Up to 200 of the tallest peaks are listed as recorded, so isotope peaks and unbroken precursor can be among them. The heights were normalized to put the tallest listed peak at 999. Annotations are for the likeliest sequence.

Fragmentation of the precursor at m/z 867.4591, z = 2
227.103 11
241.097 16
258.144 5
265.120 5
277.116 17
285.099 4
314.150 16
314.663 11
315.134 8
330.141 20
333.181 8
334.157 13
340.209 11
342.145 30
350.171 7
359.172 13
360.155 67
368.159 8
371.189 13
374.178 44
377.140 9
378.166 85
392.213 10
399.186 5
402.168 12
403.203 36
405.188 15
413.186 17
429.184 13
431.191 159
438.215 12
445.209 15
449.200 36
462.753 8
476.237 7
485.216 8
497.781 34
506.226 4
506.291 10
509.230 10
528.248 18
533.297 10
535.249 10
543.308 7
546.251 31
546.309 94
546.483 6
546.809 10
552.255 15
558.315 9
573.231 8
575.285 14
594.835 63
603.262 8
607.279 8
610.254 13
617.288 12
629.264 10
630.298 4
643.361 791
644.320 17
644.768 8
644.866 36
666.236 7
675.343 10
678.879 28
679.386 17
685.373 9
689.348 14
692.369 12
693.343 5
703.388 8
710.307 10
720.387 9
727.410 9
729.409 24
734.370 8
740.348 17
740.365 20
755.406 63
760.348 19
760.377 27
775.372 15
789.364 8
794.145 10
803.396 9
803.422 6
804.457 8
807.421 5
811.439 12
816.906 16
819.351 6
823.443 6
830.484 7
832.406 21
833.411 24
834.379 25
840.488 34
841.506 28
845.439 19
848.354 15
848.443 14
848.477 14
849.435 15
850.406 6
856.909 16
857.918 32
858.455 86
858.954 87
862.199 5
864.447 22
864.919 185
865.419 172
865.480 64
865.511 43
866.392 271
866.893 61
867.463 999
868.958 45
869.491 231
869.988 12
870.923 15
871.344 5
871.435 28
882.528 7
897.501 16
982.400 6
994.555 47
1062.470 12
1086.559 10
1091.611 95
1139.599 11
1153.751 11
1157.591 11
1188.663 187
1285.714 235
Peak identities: y4 533.30; y6 +PV 729.41; y8 +PA 897.50; y9 +P 994.56; y9^2 497.78; y10 +P 1091.61; y10^2 546.31; y11 +P 1188.66; y11^2 594.84; y12 +P 1285.71; y12^2 643.36; y13^2 +A 678.88; b2 +EF 277.12; b3 +T 378.17; b4 +A 449.20; b5 +P 546.25; b7 +PP 740.37; y2-H2O 258.14; b3-H2O 360.16; b4-H2O 431.19; b5-H2O 528.25; a3 350.17; prec-H2O^2 858.46; prec^2 867.46; y10^2+i 546.81; y13^2+i 679.39; prec-H2O^2+i 858.95
Proposed peptides: {"EFTAPPPPPAPVKEEK": "99%"}
Mods: none
Molecular formula: C81H124N18O24
Theoretical neutral mass: 1732.9036 Da
Mass error: +0.0 ppm
Matched intensity: 57%
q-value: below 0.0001
Observed mass: 1732.904 Da

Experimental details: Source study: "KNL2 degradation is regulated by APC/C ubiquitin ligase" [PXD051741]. Material from Arabidopsis thaliana was analysed. Proteins were proteolysed with trypsin. Acquired on maXis.